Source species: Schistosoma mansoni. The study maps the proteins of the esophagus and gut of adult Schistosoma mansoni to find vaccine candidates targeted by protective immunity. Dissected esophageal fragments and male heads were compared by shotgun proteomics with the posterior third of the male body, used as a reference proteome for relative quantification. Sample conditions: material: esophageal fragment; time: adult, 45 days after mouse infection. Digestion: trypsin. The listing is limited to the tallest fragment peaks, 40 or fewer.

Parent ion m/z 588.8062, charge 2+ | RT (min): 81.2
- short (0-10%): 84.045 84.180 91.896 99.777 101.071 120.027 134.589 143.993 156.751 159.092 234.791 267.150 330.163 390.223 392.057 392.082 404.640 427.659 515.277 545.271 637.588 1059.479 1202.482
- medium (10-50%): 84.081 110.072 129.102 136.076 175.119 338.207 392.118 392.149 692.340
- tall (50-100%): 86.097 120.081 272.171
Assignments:
mz,ion
175.119,y1
272.171,y2
545.271,y5
692.340,y6
338.207,b3
84.045,a1
86.097,L/I immonium
101.071,Q immonium
120.081,F immonium
Best candidate: (pyro)-QLIFFASDPR
Certainty: very strong, 99%
Modified residues: cyclisation to pyroglutamate on the N-terminus
Precursor mass error: +0.3 ppm
Intensity explained: 55%
Cleavages seen: 5 of 9
Order not fixed by the main ion series: Q1-I3, A6-D8